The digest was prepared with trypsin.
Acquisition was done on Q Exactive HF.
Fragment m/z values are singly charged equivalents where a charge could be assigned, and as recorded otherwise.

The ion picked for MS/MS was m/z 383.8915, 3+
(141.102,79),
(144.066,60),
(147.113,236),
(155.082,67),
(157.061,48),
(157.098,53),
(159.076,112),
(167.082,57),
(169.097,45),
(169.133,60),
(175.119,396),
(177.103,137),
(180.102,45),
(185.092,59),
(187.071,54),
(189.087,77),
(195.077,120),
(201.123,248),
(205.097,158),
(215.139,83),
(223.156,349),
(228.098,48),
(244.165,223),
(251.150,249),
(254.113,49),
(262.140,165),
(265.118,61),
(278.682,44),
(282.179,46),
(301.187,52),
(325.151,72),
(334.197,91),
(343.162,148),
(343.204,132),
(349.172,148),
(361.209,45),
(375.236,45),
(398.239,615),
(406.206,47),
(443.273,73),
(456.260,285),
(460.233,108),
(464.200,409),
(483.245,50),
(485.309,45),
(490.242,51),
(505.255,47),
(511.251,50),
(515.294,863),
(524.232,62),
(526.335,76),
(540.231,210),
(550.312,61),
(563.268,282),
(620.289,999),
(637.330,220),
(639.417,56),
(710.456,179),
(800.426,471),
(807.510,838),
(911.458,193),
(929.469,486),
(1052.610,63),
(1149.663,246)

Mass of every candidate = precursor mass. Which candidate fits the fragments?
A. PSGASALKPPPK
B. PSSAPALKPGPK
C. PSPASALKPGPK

Option B, PSSAPALKPGPK. Matched ions (b and y): 4 for A, 12 for B and 10 for C.

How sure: 0.99
Fragment matches: 147.113 = y1, 157.098 = a2, 167.082 = b2-H2O, 185.092 = b2, 244.165 = y2, 254.113 = b3-H2O, 282.179 = internal PAL, 301.187 = y3, 325.151 = b4-H2O, 343.162 = b4, 398.239 = y4, 511.251 = b6, 526.335 = y5, 639.417 = y6, 710.456 = y7, 807.510 = y8, 1052.610 = y11, 1149.663 = parent